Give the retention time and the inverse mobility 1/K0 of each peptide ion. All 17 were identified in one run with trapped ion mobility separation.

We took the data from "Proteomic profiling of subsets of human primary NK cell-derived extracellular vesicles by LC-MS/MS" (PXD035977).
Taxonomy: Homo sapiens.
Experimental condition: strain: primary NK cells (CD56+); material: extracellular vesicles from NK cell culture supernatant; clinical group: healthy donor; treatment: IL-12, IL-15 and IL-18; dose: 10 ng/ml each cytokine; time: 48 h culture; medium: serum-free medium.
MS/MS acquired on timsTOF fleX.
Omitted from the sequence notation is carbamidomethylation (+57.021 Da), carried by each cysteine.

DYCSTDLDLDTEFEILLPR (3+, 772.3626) RT 59.0 min; 1/K0 = 0.979
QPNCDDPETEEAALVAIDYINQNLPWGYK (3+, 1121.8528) RT 60.6 min; 1/K0 = 1.080
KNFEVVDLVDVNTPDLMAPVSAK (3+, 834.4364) RT 47.5 min; 1/K0 = 0.947
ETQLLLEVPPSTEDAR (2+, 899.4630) RT 32.6 min; 1/K0 = 1.105
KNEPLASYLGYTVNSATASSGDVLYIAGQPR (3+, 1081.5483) RT 46.3 min; 1/K0 = 1.095
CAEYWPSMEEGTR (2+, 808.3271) RT 25.2 min; 1/K0 = 1.004
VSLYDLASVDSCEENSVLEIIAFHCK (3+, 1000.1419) RT 57.4 min; 1/K0 = 1.149
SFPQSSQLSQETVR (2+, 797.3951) RT 19.6 min; 1/K0 = 1.036
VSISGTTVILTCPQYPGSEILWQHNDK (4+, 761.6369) RT 43.1 min; 1/K0 = 0.988
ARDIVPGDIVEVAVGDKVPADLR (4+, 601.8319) RT 39.0 min; 1/K0 = 0.913
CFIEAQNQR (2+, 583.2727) RT 11.8 min; 1/K0 = 0.880
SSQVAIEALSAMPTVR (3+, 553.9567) RT 36.2 min; 1/K0 = 0.873
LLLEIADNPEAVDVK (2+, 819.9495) RT 38.1 min; 1/K0 = 1.073
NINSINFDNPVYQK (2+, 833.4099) RT 28.6 min; 1/K0 = 1.049
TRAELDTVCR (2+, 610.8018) RT 9.1 min; 1/K0 = 0.905
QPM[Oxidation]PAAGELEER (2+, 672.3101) RT 12.1 min; 1/K0 = 0.944
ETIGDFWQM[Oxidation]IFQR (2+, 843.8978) RT 57.3 min; 1/K0 = 1.075